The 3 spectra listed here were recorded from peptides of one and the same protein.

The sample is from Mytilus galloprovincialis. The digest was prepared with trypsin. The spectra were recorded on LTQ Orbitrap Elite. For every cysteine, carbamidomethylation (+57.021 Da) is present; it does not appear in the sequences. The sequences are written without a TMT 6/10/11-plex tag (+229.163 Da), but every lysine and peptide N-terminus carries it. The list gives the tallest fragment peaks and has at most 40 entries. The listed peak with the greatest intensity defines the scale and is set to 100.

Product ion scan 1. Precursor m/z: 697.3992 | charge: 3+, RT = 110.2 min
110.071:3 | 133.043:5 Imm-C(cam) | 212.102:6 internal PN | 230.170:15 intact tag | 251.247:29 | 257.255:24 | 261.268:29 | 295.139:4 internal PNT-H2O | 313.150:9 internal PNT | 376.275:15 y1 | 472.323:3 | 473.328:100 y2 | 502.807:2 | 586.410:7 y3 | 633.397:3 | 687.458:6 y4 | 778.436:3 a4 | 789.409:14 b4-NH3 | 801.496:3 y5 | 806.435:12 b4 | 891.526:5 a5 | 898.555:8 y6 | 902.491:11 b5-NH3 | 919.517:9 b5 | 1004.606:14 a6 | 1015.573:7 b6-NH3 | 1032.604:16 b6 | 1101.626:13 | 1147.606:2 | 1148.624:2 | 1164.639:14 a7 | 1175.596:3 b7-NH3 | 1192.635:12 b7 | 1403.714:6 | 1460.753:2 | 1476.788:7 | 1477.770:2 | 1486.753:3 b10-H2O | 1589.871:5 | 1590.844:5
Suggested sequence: QRYEILCPNTIPK
Chance of being right: 99%
Other possibilities: -

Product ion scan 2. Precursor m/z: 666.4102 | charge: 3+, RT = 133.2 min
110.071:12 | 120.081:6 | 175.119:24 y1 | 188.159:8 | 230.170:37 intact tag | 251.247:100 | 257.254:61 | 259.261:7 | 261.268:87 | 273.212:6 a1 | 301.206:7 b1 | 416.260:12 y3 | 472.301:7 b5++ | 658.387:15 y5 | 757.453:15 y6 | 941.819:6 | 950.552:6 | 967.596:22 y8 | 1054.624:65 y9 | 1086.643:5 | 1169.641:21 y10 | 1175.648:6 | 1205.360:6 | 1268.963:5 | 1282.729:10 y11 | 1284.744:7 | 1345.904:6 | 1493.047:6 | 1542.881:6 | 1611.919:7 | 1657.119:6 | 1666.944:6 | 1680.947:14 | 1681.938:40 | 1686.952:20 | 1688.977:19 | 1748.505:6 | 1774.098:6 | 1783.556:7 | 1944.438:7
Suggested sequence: AGKIDSPLVLEQLR
Chance of being right: 99%
Other possibilities: -

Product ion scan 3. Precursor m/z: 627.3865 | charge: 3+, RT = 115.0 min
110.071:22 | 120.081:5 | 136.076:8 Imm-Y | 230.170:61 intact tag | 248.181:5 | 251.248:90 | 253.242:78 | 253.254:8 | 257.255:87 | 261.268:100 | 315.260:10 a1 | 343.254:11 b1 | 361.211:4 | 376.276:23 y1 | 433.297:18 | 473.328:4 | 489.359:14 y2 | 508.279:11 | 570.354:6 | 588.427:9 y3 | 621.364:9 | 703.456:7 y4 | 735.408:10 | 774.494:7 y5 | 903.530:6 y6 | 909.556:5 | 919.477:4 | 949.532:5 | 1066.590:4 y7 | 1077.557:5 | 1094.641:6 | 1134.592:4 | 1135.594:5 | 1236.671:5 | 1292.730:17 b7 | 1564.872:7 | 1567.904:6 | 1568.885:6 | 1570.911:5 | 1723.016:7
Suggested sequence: LKNYEADVLK
Chance of being right: 99%
Other possibilities: -

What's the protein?
Myosin heavy chain (MGAL_10B062845, A0A8B6EPW8).

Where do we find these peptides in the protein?
AGKIDSPLVLEQLR (212-225), QRYEILCPNTIPK (251-263), LKNYEADVLK (1207-1216).

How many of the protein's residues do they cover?
Together they cover 37 out of 1489 residues (2%).